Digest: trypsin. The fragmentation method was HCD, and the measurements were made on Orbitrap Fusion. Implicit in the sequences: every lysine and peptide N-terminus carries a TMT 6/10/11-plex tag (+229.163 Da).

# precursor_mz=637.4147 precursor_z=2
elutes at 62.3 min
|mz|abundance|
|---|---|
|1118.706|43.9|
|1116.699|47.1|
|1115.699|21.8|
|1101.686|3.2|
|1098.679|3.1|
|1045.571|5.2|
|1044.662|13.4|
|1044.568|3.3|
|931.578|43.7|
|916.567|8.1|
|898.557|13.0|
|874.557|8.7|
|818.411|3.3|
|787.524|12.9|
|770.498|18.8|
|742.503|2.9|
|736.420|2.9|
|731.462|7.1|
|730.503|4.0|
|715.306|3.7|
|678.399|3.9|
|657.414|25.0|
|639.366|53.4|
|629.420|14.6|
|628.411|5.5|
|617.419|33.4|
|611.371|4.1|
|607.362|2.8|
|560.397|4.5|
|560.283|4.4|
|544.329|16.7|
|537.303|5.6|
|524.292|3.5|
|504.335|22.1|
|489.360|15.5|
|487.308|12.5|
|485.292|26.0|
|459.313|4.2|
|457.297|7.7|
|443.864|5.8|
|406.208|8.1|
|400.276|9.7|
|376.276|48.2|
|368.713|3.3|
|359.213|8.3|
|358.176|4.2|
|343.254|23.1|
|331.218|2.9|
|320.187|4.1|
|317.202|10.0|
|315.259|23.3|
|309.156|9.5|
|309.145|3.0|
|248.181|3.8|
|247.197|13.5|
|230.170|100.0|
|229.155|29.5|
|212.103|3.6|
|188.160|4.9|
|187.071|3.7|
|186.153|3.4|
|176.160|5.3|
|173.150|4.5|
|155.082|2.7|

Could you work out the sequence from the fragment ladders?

The precursor ion at m/z 637.4147 carries charge 2+, so its neutral mass is 1272.815 Da.

y series, read from the C-terminus, beginning at water plus a proton (19.018):
y1 376.276: +357.258 = K(+229.16)
y2 504.335: +128.059 = Q
y3 617.419: +113.084 = L/I
y4 730.503: +113.084 = L/I
y5 787.524: +57.021 = G
y6 874.557: +87.033 = S
y7 931.578: +57.021 = G
Mass difference, last y ion to MH+: 342.24 = L/I with the terminal +229.16

b series, N-terminal end first, starting from the mass of a proton (1.007):
b1 343.254: +342.247 = L/I with the terminal +229.16
b2 400.276: +57.022 = G
b3 487.308: +87.032 = S
b4 544.329: +57.021 = G
b5 657.414: +113.085 = L/I
b6 770.498: +113.084 = L/I
b7 898.557: +128.059 = Q
Gap from the last b ion to MH+ - H2O: 357.25 = K(+229.16)

Spectrum assigned to IGSGILQK (calc. 1272.817 Da). These steps cannot tell L from I.

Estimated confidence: firm
Matched peaks:
y1: 376.276
y2: 504.335
y3: 617.419
y4: 730.503
y5: 787.524
y6: 874.557
y7: 931.578
b1: 343.254
b2: 400.276
b3: 487.308
b4: 544.329
b5: 657.414
b6: 770.498
b7: 898.557
a1: 315.259
a3: 459.313
a5: 629.420
a6: 742.503
prec-H2O 2+: 628.411
whole tag: 230.170